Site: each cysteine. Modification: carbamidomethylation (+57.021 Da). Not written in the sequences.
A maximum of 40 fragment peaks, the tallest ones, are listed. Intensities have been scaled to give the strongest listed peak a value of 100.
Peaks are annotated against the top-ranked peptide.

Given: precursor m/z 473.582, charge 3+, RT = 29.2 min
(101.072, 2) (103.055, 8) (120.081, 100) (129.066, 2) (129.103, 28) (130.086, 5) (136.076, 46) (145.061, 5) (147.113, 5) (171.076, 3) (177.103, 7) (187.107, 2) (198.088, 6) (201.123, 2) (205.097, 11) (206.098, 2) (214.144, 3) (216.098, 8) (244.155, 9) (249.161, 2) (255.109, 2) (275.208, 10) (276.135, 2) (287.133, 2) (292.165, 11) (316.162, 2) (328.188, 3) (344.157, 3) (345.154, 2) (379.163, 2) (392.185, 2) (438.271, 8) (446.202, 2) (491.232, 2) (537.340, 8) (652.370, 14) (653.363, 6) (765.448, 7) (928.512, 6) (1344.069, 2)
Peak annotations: 101.072 (internal GA-CO), 120.081 (F immonium), 129.066 (internal GA), 129.103 (y1-H2O), 130.086 (y1-NH3), 136.076 (Y immonium), 145.061 (internal SG), 147.113 (y1), 177.103 (a2), 198.088 (internal GAS-H2O), 205.097 (b2), 206.098 (b2 iso1), 216.098 (internal GAS), 275.208 (y2), 276.135 (b3), 287.133 (internal ASGA), 292.165 (internal YK), 328.188 (internal LDV), 345.154 (b4-H2O), 379.163 (internal SGAY), 392.185 (internal YLD), 438.271 (y3), 491.232 (b6), 537.340 (y4), 652.370 (y5), 765.448 (y6), 928.512 (y7)
Rank 1: FGASGAYLDVYKK (confidence 99%)
PTMs: none | Calculated monoisotopic mass: 1417.7242 Da | Explained intensity: 87% | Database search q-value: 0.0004 | Protein: Transketolase (SMACR_04018, A0A8S8ZPE7) | Residues: 637-649 | Measured neutral mass: 1417.724 Da

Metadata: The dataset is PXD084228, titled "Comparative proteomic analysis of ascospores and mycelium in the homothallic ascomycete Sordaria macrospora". The specimen is from Sordaria macrospora. Experimental condition: genotype: wild type; medium: SWG medium. The peptides come from proteins digested with trypsin. MS2 spectra: HCD, acquired on Q Exactive HF.